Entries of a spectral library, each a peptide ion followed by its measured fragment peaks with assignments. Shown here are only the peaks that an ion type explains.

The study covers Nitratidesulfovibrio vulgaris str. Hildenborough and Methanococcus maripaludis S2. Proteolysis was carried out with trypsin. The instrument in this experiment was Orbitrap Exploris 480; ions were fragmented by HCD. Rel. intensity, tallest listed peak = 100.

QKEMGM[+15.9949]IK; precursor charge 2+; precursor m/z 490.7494
482.239;100[parent-NH3++] 481.744;100[parent-H2O++] 129.102;81[y(1)-H2O+] 724.338;41[y(6)+] 147.113;36[y(1)+] 240.134;25[b(2)-NH3+]
660.340;24[y(6)-CH4SO+] 130.086;19[y(1)-NH3+] 595.295;19[y(5)+] 239.151;17[b(2)-H2O+] 464.255;15[y(4)+] 260.197;12[y(2)+]
426.720;11[y(7)++] 369.179;11[b(3)-NH3+] 531.299;10[y(5)-CH4SO+] 706.329;8[y(6)-H2O+] 703.286;6[b(6)-H2O+] 852.433;6[y(7)+]
102.055;5[imm. E] 816.380;5[b(7)-H2O+] 817.357;5[b(7)-NH3+] 400.254;5[y(4)-CH4SO+] 101.071;5[a(1)+] 500.216;3[b(4)-NH3+]
101.107;3[imm. K] 418.204;3[y(7)-NH3++] 465.146;3[internal EMGM[+15.9949]] 834.388;3[b(7)+] 104.053;2[imm. M] 258.145;2[internal KE]
Estimated probability: 0.85
Other possibilities: QKEM[+15.9949]GMIK, 0.10

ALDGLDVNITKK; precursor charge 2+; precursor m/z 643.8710
1102.613;100[y(10)+] 157.134;99[a(2)+] 817.480;67[y(7)+] 129.103;48[y(1)-H2O+] 987.587;48[y(9)+] 185.129;40[b(2)+]
551.811;37[y(10)++] 147.113;27[y(1)+] 702.452;26[y(6)+] 494.298;22[y(9)++] 357.177;19[b(4)+] 603.386;19[y(5)+]
376.257;19[y(3)+] 930.564;17[y(8)+] 634.871;16[parent-H2O++] 143.118;15[internal GL-CO] 608.354;15[y(11)++] 130.087;14[y(1)-NH3+]
286.140;13[internal LDG] 300.156;11[b(3)+] 275.208;10[y(2)+] 401.167;9[internal DGLD] 1084.596;9[y(10)-H2O+] 230.151;8[internal TK]
171.114;8[internal GL] 229.117;7[internal LD] 489.344;6[y(4)+] 428.251;5[internal VNIT] 465.785;4[y(8)++] 542.806;4[y(10)-H2O++]
201.124;3[internal LD-CO] 599.346;3[y(11)-H2O++]
Estimated probability: 0.99

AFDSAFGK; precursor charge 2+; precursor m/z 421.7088
624.301;100[y(6)+] 120.081;93[imm. F] 191.119;91[a(2)+] 509.274;29[y(5)+] 351.204;27[y(3)+] 204.135;25[y(2)+]
771.370;17[y(7)+] 219.114;15[b(2)+] 256.094;11[internal DSA-H2O] 129.103;9[y(1)-H2O+] 274.105;9[internal DSA] 606.291;8[y(6)-H2O+]
147.113;7[y(1)+] 263.104;6[internal FD] 186.125;4[y(2)-H2O+] 130.087;4[y(1)-NH3+] 334.143;4[b(3)+] 386.189;3[y(7)++]
235.108;3[internal FD-CO] 403.163;2[b(4)-H2O+] 203.067;2[internal DS] 333.192;2[y(3)-H2O+] 350.138;2[internal FDS] 185.056;2[internal DS-H2O]
753.356;1[y(7)-H2O+] 377.184;1[y(7)-H2O++] 306.148;1[a(3)+] 159.077;1[internal SA]
Estimated probability: 0.99

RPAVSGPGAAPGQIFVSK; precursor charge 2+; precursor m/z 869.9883
864.472;100[b(10)+] 630.349;56[b(14)++] 234.146;41[y(2)+] 573.807;41[b(13)++] 1146.606;35[b(13)+] 1259.691;32[b(14)+]
480.283;31[y(4)+] 860.985;28[parent-H2O++] 875.503;26[y(8)+] 703.883;26[b(15)++] 1505.827;24[b(16)+] 1406.763;23[b(15)+]
283.141;22[internal PGQ] 333.214;22[y(3)+] 793.434;16[b(9)+] 1231.695;14[a(14)+] 836.479;13[a(10)+] 129.103;11[y(1)-H2O+]
120.081;11[imm. F] 396.225;10[internal PGQI] 147.113;10[y(1)+] 753.420;10[b(16)++] 593.370;9[y(5)+] 1477.832;8[a(16)+]
543.294;8[internal PGQIF] 216.135;7[y(2)-H2O+] 1018.544;7[b(12)+] 642.365;6[internal PGQIFV] 1378.765;5[a(15)+] 1592.863;5[b(17)+]
946.540;5[y(9)+] 796.937;5[b(17)++] 432.738;4[b(10)++] 130.087;4[y(1)-NH3+] 424.268;4[b(4)+] 621.841;4[b(14)-NH3++]
847.448;4[b(10)-NH3+] 1118.614;4[a(13)+] 568.322;4[b(6)+] 397.222;3[b(9)++] 765.442;3[a(9)+] 354.177;3[internal APGQ]
694.878;3[b(15)-H2O++] 261.160;3[internal IF] 621.343;3[b(14)-H2O++] 511.298;3[b(5)+] 564.798;2[b(13)-H2O++] 334.175;2[internal FVS]
1582.875;2[y(17)+] 254.162;2[b(2)+] 1315.699;2[y(14)+] 722.396;2[b(8)+] 565.288;2[b(13)-NH3++] 315.205;2[y(3)-H2O+]
1171.658;2[y(12)+] 846.465;2[b(10)-H2O+] 857.491;2[y(8)-H2O+]
Estimated probability: 0.99

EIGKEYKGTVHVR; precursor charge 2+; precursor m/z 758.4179
749.914;100[parent-NH3++] 749.415;70[parent-H2O++] 668.384;28[y(6)+] 637.355;27[y(11)++] 959.546;27[y(8)+] 1088.590;24[y(9)+]
796.479;18[y(7)+] 693.895;11[y(12)++] 215.139;10[a(2)+] 175.119;10[y(1)+] 539.282;9[b(5)-H2O+] 411.247;8[y(3)+]
557.290;7[b(5)+] 608.843;6[y(10)++] 1273.706;6[y(11)+] 611.359;5[y(5)+] 720.357;5[b(6)+] 600.339;4[y(10)-NH3++]
702.345;4[b(6)-H2O+] 544.797;3[y(9)++] 410.241;3[b(4)-H2O+] 274.187;3[y(2)+] 510.318;3[y(4)+] 848.454;3[b(7)+]
129.114;2[imm. R] 428.253;2[b(4)+] 535.787;2[y(9)-H2O++] 830.443;2[b(7)-H2O+] 478.229;2[internal GKEY] 1105.594;2[b(10)+]
Estimated probability: 0.99